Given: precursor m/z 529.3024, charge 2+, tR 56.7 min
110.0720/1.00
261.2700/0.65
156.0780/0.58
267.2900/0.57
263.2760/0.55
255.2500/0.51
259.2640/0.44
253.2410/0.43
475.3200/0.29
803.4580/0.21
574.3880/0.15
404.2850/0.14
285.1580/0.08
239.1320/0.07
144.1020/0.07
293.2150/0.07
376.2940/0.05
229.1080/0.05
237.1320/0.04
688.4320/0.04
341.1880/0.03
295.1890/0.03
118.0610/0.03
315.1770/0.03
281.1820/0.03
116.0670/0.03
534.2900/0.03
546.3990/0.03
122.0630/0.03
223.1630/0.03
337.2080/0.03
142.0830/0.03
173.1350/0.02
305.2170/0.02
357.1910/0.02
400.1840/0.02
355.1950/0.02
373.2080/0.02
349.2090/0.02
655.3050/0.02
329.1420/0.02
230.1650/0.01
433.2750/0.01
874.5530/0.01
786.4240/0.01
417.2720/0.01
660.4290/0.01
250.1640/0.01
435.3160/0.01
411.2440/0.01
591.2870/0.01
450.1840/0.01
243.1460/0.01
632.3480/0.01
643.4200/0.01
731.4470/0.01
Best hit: [+304.2071]-VAVNDVH 0.98
Monoisotopic mass: 1056.5888 Da; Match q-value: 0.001; Measured neutral mass: 1056.590 Da; Peptide ends: one end was not made by the enzyme
Interpreted peaks:
110.0720 → immonium H
156.0780 → y1+
285.1580 → int(AVN)
305.2170 → intact tag
400.1840 → int(AVND)
404.2850 → b1+
475.3200 → b2+
546.3990 → a3+
574.3880 → b3+
688.4320 → b4+
803.4580 → b5+

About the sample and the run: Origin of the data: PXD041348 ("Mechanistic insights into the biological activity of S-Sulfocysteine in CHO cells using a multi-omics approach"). The sample derives from Cricetulus griseus. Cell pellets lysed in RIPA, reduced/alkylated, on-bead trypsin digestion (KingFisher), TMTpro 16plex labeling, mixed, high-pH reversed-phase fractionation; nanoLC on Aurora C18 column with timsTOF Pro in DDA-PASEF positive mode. Experimental condition: run type: fraction series; strain: CHO-K1 GS; material: cells; extract: tryptic peptides, high pH reversed-phase fraction; fraction: fraction 1. Digestion: trypsin. The instrument in this experiment was timsTOF Pro.